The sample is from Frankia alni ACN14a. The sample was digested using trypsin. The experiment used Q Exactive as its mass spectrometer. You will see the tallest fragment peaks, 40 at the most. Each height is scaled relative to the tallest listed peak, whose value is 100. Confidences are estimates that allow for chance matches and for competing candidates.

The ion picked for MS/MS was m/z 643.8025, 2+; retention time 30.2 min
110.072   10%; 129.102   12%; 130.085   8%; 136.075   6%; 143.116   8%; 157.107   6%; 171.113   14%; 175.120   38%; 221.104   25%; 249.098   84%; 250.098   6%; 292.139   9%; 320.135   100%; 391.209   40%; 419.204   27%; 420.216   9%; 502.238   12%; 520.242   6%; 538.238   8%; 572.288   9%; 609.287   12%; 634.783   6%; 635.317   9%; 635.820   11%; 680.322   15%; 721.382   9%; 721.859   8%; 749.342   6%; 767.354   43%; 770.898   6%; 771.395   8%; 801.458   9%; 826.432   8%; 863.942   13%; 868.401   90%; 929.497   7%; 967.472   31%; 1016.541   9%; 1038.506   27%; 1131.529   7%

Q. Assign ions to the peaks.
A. y1 +R at 175.120, y5 at 609.287, y6 +A at 680.322, y7 +S at 767.354, y8 +T at 868.401, y9 +V at 967.472, y10 +A at 1038.506, b2 +[-17.0265]-QH at 249.098, b3 +A at 320.135, b4 +V at 419.204, y1-H2O at 157.107, y7-H2O at 749.342, b5-H2O at 502.238, a2 at 221.104, a3 at 292.139, a4 at 391.209, AV-CO internal at 143.116, AV internal at 171.113, imm H at 110.072

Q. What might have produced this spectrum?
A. [-17.0265]-QHAVTSAAMMTR
Match probability: 0.99

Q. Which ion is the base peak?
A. You are looking at b3 at m/z 320.135, which corresponds to the first 3 residues (QHA), charge 1+.

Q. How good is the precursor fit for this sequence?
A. theoretical_mz=643.8026; error=-0.2 ppm.

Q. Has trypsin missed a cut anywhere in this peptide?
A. No missed cleavages.